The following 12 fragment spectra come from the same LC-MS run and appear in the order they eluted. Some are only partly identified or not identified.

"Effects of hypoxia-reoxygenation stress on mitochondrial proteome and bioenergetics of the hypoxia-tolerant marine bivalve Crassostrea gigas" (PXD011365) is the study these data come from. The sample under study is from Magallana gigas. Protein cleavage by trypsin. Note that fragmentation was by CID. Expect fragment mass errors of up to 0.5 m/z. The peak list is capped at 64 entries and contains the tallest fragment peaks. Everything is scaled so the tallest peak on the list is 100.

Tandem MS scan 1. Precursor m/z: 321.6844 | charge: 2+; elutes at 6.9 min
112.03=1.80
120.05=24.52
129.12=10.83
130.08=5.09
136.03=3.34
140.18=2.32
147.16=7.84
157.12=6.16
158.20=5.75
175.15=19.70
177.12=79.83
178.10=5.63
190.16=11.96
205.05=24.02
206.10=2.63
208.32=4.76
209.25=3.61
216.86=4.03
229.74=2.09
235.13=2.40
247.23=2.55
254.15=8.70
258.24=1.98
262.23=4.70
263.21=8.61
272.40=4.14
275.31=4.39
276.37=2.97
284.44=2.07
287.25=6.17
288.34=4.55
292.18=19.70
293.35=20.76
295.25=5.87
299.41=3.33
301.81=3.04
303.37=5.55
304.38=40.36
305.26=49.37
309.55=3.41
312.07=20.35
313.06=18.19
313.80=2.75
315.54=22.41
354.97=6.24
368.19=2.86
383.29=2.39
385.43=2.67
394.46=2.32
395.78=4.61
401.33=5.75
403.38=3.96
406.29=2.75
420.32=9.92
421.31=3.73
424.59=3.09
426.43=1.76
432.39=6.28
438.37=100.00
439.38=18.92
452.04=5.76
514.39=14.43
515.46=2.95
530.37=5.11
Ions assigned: no ion series assigned
Match: unknown

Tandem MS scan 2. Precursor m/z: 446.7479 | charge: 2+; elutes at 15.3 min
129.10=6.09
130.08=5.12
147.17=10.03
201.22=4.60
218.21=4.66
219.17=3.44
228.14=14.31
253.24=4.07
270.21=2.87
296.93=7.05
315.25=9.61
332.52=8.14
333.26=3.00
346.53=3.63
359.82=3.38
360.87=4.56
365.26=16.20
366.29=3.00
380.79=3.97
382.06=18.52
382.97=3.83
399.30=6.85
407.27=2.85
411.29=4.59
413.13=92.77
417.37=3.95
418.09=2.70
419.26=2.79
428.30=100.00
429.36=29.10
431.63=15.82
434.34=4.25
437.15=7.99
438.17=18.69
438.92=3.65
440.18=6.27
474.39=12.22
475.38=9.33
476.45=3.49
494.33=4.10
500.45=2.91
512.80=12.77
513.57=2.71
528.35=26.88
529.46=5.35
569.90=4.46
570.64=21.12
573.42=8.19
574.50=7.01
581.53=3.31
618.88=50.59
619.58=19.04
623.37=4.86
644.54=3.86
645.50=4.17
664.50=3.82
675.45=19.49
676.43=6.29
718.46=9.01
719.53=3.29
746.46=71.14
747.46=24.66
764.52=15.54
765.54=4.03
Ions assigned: 147.17 -> y1, 201.22 -> y2-NH3, 218.21 -> y2, 253.24 -> b2-NH3, 270.21 -> b2, 365.26 -> y3, 366.29 -> y3 isotope, 399.30 -> b3, 494.33 -> y4, 528.35 -> b4, 529.46 -> b4 isotope, 623.37 -> y5, 675.45 -> b5, 676.43 -> b5 isotope, 718.46 -> a6, 746.46 -> b6, 747.46 -> b6 isotope
Match: LREEFAK [probable]
Precursor mass error: -0.2 ppm
Bond coverage: 5 of 6

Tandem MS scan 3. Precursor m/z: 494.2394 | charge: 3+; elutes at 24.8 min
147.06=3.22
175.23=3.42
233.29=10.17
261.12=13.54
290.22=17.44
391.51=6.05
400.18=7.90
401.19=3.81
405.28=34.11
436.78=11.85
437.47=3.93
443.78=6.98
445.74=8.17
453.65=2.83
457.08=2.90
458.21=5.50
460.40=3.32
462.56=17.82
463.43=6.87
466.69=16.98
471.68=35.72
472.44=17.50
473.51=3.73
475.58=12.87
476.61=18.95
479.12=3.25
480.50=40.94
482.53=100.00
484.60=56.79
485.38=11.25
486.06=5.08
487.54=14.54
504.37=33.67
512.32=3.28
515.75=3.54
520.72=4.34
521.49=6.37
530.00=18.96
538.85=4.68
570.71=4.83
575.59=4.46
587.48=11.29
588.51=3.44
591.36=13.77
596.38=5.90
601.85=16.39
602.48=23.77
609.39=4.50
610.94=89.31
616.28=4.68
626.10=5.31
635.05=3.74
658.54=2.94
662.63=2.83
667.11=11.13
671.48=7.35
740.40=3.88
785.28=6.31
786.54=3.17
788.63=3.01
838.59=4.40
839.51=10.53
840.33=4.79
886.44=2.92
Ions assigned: 175.23 -> y1, 233.29 -> a2, 261.12 -> b2, 290.22 -> y2, 405.28 -> y3, 436.78 -> b8-H2O++, 480.50 -> b9-H2O++, 504.37 -> y4, 530.00 -> b10-H2O++, 538.85 -> b10++, 587.48 -> b11-H2O++, 591.36 -> y5, 596.38 -> b11++, 601.85 -> y11-H2O++, 610.94 -> y11++
Match: FLTKGDNNSVDDR [probable]
Precursor mass error: +0.7 ppm
Bond coverage: 6 of 12

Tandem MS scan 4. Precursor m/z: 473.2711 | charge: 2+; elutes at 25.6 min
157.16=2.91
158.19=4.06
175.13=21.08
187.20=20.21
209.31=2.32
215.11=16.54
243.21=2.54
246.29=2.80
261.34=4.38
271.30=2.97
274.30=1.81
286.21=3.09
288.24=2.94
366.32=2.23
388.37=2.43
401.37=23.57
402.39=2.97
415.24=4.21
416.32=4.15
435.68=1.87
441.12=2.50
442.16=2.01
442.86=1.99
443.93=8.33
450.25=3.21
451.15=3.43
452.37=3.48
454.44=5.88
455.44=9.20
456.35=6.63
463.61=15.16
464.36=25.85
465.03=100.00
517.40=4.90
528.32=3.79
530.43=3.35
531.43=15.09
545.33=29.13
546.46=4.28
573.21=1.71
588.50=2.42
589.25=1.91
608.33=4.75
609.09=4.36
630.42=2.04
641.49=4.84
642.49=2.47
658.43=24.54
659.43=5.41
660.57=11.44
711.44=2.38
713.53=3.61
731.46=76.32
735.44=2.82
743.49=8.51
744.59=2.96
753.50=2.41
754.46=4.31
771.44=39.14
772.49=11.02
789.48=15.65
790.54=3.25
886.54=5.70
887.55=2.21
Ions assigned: no ion series assigned
Match: no reliable match

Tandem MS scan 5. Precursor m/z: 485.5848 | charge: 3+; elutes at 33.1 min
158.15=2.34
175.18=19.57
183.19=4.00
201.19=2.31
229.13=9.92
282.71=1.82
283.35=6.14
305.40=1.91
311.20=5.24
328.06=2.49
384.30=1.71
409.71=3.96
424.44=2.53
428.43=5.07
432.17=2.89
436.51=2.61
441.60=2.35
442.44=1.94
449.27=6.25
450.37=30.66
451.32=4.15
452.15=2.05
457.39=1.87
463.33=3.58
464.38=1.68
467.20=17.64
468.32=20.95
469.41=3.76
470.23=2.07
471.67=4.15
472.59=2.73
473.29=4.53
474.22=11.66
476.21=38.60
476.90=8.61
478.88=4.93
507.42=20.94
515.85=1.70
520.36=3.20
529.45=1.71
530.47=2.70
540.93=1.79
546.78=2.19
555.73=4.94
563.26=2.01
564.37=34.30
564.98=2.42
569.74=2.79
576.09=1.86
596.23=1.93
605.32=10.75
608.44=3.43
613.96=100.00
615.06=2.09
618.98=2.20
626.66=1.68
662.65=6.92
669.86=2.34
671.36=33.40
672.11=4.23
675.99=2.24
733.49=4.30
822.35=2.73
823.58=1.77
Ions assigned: 201.19 -> a2, 229.13 -> b2, 328.06 -> b3, 468.32 -> b9++, 478.88 -> y8++, 507.42 -> y9++, 520.36 -> y4, 564.37 -> y10++, 613.96 -> y11++, 671.36 -> y12++
Match: IDVNGNNAHPLYK [probable]
Precursor mass error: +0.8 ppm
Bond coverage: 6 of 12

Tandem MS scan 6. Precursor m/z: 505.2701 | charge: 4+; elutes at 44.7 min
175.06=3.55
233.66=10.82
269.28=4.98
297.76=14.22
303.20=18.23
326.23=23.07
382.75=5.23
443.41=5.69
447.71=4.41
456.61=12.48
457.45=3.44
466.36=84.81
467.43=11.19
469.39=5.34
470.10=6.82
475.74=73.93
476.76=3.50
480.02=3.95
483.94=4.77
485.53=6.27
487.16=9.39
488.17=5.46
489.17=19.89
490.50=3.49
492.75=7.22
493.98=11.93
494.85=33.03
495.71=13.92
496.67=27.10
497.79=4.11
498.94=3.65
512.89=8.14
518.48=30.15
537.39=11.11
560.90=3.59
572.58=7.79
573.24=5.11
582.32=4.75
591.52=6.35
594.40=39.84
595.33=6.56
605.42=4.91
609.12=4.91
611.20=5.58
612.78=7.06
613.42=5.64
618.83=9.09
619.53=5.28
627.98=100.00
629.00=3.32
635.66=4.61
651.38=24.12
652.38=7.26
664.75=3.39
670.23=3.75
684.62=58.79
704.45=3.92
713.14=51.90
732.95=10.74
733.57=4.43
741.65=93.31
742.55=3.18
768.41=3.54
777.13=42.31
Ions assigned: no ion series assigned
Match: no confident match

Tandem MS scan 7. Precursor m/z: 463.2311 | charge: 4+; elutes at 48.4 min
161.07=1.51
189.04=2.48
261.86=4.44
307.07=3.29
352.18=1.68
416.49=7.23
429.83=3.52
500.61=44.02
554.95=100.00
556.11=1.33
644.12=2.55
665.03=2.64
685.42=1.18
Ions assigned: 161.07 -> a2, 189.04 -> b2, 261.86 -> y4++, 352.18 -> b3, 429.83 -> y11+++, 500.61 -> y13+++, 554.95 -> y14+++, 644.12 -> y11++, 665.03 -> b12++
Match: GMYPDPARPDIDLRPH [probable]
Precursor mass error: +0.6 ppm
Bond coverage: 4 of 15

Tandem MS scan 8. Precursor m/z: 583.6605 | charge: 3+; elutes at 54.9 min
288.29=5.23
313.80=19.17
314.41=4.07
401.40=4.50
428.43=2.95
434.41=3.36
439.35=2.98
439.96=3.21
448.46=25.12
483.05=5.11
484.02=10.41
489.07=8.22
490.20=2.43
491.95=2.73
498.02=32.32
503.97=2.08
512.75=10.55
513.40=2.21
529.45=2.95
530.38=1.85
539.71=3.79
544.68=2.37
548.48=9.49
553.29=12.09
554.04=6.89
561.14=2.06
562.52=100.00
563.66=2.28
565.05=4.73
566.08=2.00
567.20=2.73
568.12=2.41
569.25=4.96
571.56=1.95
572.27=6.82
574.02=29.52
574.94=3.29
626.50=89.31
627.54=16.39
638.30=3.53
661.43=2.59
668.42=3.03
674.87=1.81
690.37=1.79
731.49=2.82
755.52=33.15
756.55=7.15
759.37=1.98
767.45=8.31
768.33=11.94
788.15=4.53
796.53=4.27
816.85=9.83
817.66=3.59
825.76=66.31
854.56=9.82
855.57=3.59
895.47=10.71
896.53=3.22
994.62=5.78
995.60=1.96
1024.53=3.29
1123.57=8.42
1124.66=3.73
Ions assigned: no ion series assigned
Match: unassigned

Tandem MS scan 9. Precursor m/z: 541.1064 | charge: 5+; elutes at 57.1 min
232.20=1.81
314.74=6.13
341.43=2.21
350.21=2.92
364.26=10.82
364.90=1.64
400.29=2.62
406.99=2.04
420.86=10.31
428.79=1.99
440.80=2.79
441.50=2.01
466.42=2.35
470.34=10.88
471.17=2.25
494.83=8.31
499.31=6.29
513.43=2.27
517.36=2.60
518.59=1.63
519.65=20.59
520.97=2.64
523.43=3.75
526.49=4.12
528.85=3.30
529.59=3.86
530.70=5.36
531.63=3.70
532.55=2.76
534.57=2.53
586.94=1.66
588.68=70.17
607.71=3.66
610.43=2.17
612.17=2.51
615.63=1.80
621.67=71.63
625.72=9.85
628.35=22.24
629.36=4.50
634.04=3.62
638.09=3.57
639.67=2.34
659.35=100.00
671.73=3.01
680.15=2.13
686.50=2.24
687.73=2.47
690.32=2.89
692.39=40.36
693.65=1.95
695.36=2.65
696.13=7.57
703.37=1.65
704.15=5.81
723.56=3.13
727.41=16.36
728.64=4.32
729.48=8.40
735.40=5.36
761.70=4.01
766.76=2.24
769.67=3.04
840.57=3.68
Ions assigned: 364.26 -> b6++, 400.29 -> b3, 420.86 -> b7++ or y11-H2O+++, 470.34 -> b8++, 517.36 -> y4, 588.68 -> y15+++, 621.67 -> y16+++, 628.35 -> b5, 629.36 -> b5 isotope, 659.35 -> y17+++, 692.39 -> y18+++, 727.41 -> b6, 840.57 -> b7
Match: NREVEVIVPKPYLNHPLSVIEQK [probable]
Precursor mass error: -0.2 ppm
Bond coverage: 6 of 22

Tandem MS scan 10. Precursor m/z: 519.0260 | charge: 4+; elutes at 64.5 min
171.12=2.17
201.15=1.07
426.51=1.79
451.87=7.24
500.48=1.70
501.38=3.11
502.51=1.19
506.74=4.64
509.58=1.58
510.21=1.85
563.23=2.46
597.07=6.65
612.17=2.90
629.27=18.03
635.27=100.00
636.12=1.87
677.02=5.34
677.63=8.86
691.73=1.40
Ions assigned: no ion series assigned
Match: unidentified

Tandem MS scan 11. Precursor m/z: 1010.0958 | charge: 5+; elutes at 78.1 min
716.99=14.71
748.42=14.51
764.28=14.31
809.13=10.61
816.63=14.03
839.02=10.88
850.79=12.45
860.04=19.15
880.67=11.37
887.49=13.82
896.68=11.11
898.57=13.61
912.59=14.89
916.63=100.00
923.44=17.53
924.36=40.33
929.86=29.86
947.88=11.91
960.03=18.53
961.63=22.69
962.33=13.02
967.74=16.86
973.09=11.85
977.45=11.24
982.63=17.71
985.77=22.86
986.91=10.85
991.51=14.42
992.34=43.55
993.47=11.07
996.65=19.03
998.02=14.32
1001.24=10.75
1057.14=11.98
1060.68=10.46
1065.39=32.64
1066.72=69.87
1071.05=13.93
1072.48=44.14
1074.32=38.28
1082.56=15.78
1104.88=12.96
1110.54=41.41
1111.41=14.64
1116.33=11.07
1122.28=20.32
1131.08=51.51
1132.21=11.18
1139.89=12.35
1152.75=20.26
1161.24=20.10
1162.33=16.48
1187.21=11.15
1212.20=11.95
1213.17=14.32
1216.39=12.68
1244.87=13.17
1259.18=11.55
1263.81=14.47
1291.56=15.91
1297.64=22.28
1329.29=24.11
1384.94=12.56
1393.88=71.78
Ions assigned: no ion series assigned
Match: unknown

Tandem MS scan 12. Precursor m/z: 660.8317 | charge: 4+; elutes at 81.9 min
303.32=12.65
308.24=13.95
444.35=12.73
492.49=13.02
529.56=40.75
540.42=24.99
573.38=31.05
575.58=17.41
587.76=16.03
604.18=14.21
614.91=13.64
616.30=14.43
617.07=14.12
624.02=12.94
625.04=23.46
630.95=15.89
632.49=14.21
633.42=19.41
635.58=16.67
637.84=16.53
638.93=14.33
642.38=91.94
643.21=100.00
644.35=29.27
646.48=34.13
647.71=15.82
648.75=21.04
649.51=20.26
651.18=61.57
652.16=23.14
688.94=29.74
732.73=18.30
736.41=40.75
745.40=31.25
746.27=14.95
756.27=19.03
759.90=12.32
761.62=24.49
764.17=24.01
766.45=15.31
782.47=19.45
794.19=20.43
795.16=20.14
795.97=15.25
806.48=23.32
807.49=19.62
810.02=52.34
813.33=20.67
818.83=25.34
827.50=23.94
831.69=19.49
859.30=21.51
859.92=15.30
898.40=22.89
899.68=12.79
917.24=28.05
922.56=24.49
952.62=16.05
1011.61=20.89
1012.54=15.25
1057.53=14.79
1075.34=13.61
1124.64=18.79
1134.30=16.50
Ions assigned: no ion series assigned
Match: unassigned